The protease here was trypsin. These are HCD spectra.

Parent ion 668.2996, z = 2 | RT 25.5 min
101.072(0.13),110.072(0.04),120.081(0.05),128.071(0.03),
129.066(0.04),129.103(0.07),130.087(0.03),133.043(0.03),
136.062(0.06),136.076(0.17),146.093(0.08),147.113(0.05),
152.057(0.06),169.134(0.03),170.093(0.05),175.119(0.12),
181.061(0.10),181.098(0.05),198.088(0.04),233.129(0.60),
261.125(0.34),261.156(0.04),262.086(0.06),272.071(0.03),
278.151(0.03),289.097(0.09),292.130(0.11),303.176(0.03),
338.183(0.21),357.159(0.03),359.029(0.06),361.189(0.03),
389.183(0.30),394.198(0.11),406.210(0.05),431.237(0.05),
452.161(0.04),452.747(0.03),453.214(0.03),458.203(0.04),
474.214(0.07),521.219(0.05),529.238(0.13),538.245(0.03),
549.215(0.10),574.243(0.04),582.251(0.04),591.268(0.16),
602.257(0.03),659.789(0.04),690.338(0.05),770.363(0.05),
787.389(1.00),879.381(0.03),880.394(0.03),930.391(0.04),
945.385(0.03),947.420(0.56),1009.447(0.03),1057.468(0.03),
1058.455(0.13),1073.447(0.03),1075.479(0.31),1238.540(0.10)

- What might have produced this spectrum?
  {"PYQC(cam)PVC(cam)QQR": "high, 99%"}

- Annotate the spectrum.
  175.12: y1; 303.18: y2; 431.24: y3; 591.27: y4; 690.34: y5; 787.39: y6; 394.20: y6++; 947.42: y7; 474.21: y7++; 1075.48: y8; 538.25: y8++; 1238.54: y9; 261.13: b2; 389.18: b3; 549.22: b4; 574.24: y4-NH3; 770.36: y6-NH3; 930.39: y7-NH3; 1058.46: y8-NH3; 233.13: a2; 361.19: a3; 521.22: a4; 659.79: precursor-NH3++; 289.10: int. QC(cam); 292.13: int. YQ; 357.16: int. C(cam)PV; 452.16: int. YQC(cam); 101.07: immonium Q; 133.04: immonium C(cam); 136.08: immonium Y